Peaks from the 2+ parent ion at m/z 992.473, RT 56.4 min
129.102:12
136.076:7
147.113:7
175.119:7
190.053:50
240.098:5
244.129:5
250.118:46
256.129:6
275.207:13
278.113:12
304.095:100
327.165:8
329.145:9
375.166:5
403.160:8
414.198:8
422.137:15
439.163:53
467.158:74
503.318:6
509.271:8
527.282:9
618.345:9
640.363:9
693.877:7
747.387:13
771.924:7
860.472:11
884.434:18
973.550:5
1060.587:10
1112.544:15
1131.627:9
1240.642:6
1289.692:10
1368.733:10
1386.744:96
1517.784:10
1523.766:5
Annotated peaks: y1 +K 147.113, y2 +K 275.207, y4 +ID 503.318, y5 +D 618.345, y6 +E 747.387, y7 +I 860.472, y8 +L 973.550, y9 +S 1060.587, y10 +A 1131.627, y12 +GT 1289.692, y13 +P 1386.744, y13^2 693.877, y14 +M 1517.784, b1 +(ac)-M(ox) 190.053, b2 +N 304.095, b3 +Y 467.158, y1-H2O 129.102, y13-H2O 1368.733, b2-CH4SO 240.098, b3-CH4SO 403.160, a3 439.163, internal DK 244.129, internal NY-CO 250.118, internal PGT 256.129, internal NY 278.113, internal PGTA 327.165, internal PGTAS 414.198, internal PGTASL 527.282, imm(Y) 136.076
Candidate peptides:
#1 (ac)-M(ox)NYMPGTASLIEDIDKK, probability 99%
Modifications: acetylation on the N-terminus and oxidation on M1; Elemental formula: C85H138N20O30S2; Calculated mass: 1982.9329 Da; Cleavages seen: 14 of 16

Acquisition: The biological source of the sample is Homo sapiens. Conditions of this sample: clinical group: histologically normal; time: fetal; material: testis; extract: basic reversed-phase peptide fractionation; method: basic reversed-phase fractionation, LTQ Orbitrap Elite; fraction: 10. Digestion of the proteins employed trypsin. Fragmented by HCD.